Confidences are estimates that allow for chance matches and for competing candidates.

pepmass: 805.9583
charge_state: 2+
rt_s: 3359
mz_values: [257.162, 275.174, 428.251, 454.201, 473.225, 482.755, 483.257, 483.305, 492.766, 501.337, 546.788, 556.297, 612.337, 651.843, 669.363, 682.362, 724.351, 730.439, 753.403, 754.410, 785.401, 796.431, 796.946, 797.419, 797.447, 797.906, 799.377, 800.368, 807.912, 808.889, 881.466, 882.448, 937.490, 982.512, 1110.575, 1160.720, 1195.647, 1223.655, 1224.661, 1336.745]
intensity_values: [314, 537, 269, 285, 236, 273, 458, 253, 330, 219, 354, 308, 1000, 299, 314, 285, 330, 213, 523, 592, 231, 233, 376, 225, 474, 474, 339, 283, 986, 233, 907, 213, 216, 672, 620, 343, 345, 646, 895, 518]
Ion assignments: y2 (275.174); y4 (501.337); y6 (730.439); b6 (682.362); b7 (753.403); b8 (881.466); b9 (982.512); b10 (1110.575); b11 (1223.655); b11++ (612.337); b12 (1336.745); y2-H2O (257.162); b9-H2O++ (482.755); b10-H2O++ (546.788); prec-H2O++ (796.946); prec-NH3++ (797.447); b11 iso1 (1224.661)
Interpretation: (pyro)-QFGRPLAQTQLIQK
Est. probability: 0.99
Modifications: cyclisation to pyroglutamate on the N-terminus | Bonds covered: 7 of 13 | Neutral mass: 1609.902 Da

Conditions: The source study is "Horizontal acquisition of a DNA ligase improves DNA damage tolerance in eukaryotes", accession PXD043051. The specimen is from Adineta vaga. Recorded for this sample: material: whole animal soluble protein extract. The protease used was trypsin. These spectra were measured on timsTOF Pro.